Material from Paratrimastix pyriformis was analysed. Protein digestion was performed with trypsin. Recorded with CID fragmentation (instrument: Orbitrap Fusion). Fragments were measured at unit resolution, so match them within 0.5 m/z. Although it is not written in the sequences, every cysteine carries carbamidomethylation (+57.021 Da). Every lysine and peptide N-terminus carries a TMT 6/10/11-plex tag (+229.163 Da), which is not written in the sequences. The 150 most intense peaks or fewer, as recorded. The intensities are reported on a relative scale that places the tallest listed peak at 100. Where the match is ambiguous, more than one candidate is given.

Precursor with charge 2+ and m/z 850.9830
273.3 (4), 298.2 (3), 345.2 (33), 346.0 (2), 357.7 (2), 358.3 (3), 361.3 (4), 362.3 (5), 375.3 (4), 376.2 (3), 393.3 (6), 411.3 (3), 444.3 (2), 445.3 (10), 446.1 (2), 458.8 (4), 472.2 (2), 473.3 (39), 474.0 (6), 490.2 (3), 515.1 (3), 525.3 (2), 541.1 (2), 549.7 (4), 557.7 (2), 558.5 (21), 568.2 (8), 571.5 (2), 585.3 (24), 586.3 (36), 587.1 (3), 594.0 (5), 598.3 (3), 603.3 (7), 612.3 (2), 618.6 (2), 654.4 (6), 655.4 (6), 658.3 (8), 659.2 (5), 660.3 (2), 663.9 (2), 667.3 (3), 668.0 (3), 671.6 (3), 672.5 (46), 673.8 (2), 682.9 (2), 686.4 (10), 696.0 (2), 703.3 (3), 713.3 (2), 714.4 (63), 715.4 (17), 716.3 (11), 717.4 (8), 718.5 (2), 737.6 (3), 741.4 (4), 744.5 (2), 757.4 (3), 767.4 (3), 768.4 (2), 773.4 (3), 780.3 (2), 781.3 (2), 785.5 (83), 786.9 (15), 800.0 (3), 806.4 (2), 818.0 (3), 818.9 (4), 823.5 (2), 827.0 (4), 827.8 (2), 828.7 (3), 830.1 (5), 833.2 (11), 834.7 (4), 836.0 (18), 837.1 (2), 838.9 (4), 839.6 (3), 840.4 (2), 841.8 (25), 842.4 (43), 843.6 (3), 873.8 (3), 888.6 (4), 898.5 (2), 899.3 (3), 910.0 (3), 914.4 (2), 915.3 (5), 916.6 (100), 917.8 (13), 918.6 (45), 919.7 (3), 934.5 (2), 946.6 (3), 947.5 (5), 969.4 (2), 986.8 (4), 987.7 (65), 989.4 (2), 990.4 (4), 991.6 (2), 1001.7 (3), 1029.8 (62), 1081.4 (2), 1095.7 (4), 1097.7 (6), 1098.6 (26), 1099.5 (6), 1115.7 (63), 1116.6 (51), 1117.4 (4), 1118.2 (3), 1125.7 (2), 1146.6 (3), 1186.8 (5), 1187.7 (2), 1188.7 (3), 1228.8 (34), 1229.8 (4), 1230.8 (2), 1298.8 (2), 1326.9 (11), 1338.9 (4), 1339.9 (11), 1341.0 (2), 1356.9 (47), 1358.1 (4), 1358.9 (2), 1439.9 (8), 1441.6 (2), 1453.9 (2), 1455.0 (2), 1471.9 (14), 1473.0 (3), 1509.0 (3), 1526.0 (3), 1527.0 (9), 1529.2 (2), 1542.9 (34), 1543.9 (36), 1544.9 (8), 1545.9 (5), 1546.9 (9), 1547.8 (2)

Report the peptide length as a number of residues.
The peptide is 13 residues long.

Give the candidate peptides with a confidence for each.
{"DQLQAMISPLLSR": "99%"}

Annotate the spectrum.
345.2 → b1
358.3 → y3-NH3
375.3 → y3
445.3 → a2
473.3 → b2
558.5 → a3 or y10²⁺
568.2 → b3-H2O or y5-NH3
585.3 → y5
586.3 → b3
587.1 → b3 M+1
654.4 → y6-H2O
655.4 → y6-NH3
672.5 → y6
686.4 → a4
714.4 → b4
715.4 → b4 M+1
757.4 → a5
785.5 → b5 or y7
841.8 → prec-H2O²⁺
916.6 → y8
917.8 → y8 M+1
987.7 → y9
1097.7 → y10-H2O
1098.6 → b8-H2O or y10-NH3
1115.7 → y10
1228.8 → y11
1229.8 → y11 M+1
1326.9 → b10
1339.9 → y12-NH3
1341.0 → y12-NH3 M+1
1356.9 → y12
1358.1 → y12 M+1
1439.9 → b11
1527.0 → b12